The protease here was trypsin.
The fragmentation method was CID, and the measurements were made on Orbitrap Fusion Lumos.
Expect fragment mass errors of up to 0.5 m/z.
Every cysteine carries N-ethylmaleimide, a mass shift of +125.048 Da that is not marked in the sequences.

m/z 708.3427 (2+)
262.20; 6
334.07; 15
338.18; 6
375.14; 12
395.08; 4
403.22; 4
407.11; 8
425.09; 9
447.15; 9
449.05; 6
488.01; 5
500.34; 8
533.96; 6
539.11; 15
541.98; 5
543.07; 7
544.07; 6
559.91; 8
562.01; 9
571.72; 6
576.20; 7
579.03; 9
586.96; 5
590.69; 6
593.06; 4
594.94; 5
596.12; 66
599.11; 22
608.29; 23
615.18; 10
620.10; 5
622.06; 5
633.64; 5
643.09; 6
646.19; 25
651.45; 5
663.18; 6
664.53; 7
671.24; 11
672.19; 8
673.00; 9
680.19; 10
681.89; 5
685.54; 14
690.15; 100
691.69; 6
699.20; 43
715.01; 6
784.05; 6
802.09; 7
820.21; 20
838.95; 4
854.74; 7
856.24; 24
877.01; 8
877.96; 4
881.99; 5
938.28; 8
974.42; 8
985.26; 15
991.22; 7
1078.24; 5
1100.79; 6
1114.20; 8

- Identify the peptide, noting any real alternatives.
  ISTEEFIGNSYR
Match probability: 99%
Other candidates: none in contention

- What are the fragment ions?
  690.15	b6-NH3
596.12	y5
699.20	precursor-H2O++
856.24	y7
608.29	y10++
599.11	y10-H2O++
820.21	b7
539.11	y4
985.26	y8
425.09	y3
579.03	y5-NH3
1114.20	y9
407.11	y3-H2O
991.22	b9
1078.24	b10
541.98	b5-H2O